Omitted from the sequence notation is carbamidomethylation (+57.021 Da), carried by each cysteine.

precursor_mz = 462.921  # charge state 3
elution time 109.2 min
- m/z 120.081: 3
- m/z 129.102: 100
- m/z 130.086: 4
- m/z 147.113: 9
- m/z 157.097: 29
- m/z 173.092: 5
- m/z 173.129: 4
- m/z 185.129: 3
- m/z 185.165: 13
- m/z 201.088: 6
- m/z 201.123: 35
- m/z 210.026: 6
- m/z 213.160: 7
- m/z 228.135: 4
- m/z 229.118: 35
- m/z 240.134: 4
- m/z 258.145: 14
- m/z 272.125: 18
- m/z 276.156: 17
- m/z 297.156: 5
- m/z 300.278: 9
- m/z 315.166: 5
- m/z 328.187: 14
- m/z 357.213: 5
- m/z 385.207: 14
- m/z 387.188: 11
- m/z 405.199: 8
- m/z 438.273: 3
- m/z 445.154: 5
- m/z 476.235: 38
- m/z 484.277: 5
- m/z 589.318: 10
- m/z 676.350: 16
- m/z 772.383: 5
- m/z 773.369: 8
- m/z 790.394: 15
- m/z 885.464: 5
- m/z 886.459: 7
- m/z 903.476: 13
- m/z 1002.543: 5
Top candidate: GVDLVLNSLAEEK 0.99
Modified residues: none
Chemical formula: C60H103N15O22
Monoisotopic mass: 1385.7402 Da
Explained intensity: 94%
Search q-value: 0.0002
Organism: Homo sapiens
Order taken from the database: G1-V2
Fragment assignments:
129.10,a2
476.24,y4
229.12,internal DL
201.12,internal SL
157.10,b2
272.13,b3
276.16,y2
676.35,y6
790.39,y7
385.21,b4
258.15,y2-18
328.19,internal VDL
185.17,internal LV-28
903.48,y8
387.19,y3-18
589.32,y5
147.11,y1
773.37,y7-17
405.20,y3
213.16,internal LV
886.46,y8-17
201.09,internal AE
357.21,a4
315.17,internal LNS
772.38,y7-18
484.28,b5
173.09,internal AE-28
1002.54,y9
297.16,internal LNS-18
885.46,y8-18
173.13,internal SL-28
130.09,y1-17
228.14,internal LN
185.13,internal LA

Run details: This sample is of Homo sapiens origin. The proteins had been digested by trypsin. Frag. method: HCD.